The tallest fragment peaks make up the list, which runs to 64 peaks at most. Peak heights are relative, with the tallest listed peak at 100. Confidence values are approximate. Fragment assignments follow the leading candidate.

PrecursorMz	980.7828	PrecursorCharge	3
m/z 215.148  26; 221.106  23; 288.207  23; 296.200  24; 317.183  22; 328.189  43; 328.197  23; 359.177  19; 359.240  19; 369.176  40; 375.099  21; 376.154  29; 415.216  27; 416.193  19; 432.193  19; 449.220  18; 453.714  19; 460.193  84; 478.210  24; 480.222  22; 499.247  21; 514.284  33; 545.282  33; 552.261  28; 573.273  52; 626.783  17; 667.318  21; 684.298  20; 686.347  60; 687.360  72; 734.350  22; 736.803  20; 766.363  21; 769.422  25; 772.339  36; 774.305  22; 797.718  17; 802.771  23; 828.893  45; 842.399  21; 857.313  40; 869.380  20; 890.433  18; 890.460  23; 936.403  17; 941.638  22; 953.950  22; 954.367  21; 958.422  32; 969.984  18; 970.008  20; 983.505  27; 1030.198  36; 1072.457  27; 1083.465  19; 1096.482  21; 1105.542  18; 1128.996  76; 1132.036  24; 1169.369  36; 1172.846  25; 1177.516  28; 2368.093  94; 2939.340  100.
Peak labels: y3 +HMK at 415.216, y4 +V at 514.284, y8 at 958.422, y20 at 2368.093, b4 at 460.193, b5 +I at 573.273, b6 +I at 686.347, b8 +GF at 890.433, a4 at 432.193, int(VLD) at 328.189, int(MNL) at 359.177
Best candidate: IEGC[+57.0215]IIGFDEYMNLVLDDAEEVHMK (0.90)
Modified residues: carbamidomethylation on C4 | Molecular formula: C128H198N30O43S3 | Precursor mass error: -4.3 ppm | Bond coverage: 7 of 24 | Neutral mass: 2939.327 Da

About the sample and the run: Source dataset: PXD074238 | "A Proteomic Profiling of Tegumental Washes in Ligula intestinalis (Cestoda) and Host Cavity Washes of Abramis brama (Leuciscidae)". The sample: extract: PBS wash with protease inhibitors. Enzyme: trypsin. Instrument for these spectra: timsTOF Pro.